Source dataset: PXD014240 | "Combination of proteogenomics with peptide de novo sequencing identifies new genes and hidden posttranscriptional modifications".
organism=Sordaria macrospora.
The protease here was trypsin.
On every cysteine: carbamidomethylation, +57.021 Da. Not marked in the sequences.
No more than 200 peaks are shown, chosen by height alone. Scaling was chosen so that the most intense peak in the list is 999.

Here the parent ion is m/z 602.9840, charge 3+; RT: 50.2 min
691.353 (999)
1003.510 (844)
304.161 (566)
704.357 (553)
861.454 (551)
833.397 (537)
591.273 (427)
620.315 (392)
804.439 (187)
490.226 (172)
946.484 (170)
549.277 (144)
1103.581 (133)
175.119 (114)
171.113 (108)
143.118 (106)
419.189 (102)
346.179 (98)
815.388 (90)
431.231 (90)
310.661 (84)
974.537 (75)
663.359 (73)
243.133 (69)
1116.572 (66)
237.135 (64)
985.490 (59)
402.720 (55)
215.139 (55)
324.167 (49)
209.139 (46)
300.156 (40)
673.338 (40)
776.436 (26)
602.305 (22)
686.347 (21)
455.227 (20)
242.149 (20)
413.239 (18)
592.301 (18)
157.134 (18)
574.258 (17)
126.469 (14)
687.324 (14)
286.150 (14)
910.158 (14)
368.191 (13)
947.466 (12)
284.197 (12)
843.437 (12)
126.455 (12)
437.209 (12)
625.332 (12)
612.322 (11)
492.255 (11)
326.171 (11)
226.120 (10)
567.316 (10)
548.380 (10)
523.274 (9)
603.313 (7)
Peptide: HVSPAGAAIGLELTADER
Confidence: very strong
Modified residues: none; Molecular formula: C77H127N23O27; Theoretical neutral mass: 1805.9272 Da; Precursor mass error: +1.7 ppm; Backbone bonds with an ion: 15 of 17; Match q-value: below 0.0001; Observed mass: 1805.930 Da
Peak assignments:
143.12 int. IG-CO
171.11 int. IG
175.12 y1
209.14 a2
215.14 int. LT
226.12 int. PAG
237.14 b2
242.15 int. AIG
243.13 int. LE
284.20 int. IGL
286.15 y2-H2O
300.16 int. GLE
304.16 y2
310.66 b7 2+
324.17 b3
346.18 b8 2+
368.19 int. PAGAA
402.72 b9 2+
413.24 int. IGLE
419.19 y3
431.23 b10 2+
490.23 y4
492.26 b5
549.28 b6
591.27 y5
620.32 b7
663.36 a8
673.34 b8-H2O
686.35 y6-H2O
687.32 y6-NH3
691.35 b8
704.36 y6
776.44 a9
804.44 b9
815.39 y7-H2O
833.40 y7
861.45 b10
946.48 y8
974.54 b11
985.49 y9-H2O
1003.51 y9
1103.58 b12